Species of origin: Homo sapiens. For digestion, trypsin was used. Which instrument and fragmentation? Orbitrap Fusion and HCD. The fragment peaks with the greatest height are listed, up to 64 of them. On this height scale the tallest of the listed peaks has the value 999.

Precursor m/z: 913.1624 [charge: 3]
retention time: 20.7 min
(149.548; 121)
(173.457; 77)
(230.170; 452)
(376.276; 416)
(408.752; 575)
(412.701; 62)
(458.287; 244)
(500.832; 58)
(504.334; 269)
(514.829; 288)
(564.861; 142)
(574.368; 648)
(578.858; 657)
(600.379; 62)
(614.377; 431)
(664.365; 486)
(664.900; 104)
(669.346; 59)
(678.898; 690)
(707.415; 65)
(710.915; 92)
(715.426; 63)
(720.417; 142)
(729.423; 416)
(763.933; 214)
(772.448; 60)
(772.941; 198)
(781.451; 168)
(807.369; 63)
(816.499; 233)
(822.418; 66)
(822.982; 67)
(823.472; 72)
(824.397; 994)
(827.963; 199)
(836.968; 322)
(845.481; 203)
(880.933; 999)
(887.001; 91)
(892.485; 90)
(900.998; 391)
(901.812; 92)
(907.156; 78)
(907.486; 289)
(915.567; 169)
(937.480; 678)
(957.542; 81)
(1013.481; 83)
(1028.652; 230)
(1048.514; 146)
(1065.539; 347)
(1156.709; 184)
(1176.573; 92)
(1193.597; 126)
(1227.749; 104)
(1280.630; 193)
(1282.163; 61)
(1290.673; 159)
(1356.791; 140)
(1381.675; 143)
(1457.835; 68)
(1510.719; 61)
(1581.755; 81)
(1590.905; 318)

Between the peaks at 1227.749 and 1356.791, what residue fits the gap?
Peak-to-peak difference 129.042; matches glutamate (E), residue mass 129.043.

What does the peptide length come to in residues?
A total of 17 residues.

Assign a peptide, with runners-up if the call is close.
[TMT6plex]-NK[TMT6plex]DVLQAETSQQLC[Carbamidomethyl]C[Carbamidomethyl]QK[TMT6plex]
ID confidence: very strong

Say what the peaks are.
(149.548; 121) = ?
(173.457; 77) = ?
(230.170; 452) = whole tag
(376.276; 416) = y1
(408.752; 575) = b3++
(412.701; 62) = y4++
(458.287; 244) = b4++
(500.832; 58) = ?
(504.334; 269) = y2
(514.829; 288) = b5++
(564.861; 142) = ?
(574.368; 648) = ?
(578.858; 657) = b6++
(600.379; 62) = ?
(614.377; 431) = b7++
(664.365; 486) = y3
(664.900; 104) = ?
(669.346; 59) = ?
(678.898; 690) = b8++
(707.415; 65) = ?
(710.915; 92) = ?
(715.426; 63) = ?
(720.417; 142) = b9-H2O++
(729.423; 416) = b9++
(763.933; 214) = b10-H2O++
(772.448; 60) = ?
(772.941; 198) = b10++
(781.451; 168) = ?
(807.369; 63) = y4-NH3
(816.499; 233) = b3
(822.418; 66) = ?
(822.982; 67) = ?
(823.472; 72) = ?
(824.397; 994) = y4
(827.963; 199) = b11-H2O++
(836.968; 322) = b11++
(845.481; 203) = ?
(880.933; 999) = ?
(887.001; 91) = ?
(892.485; 90) = b12-NH3++
(900.998; 391) = b12++
(901.812; 92) = ?
(907.156; 78) = parent-H2O+++
(907.486; 289) = parent-NH3+++
(915.567; 169) = b4
(937.480; 678) = y5
(957.542; 81) = b13++
(1013.481; 83) = ?
(1028.652; 230) = b5
(1048.514; 146) = y6-NH3
(1065.539; 347) = y6
(1156.709; 184) = b6
(1176.573; 92) = y7-NH3
(1193.597; 126) = y7
(1227.749; 104) = b7
(1280.630; 193) = y8
(1282.163; 61) = ?
(1290.673; 159) = ?
(1356.791; 140) = b8
(1381.675; 143) = y9
(1457.835; 68) = b9
(1510.719; 61) = y10
(1581.755; 81) = y11
(1590.905; 318) = ?

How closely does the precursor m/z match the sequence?
Computed m/z 913.1575, giving +5.3 ppm error.

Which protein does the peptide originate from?
Sorting nexin-6 (SNX6, Q9UNH7), residues 334 to 350.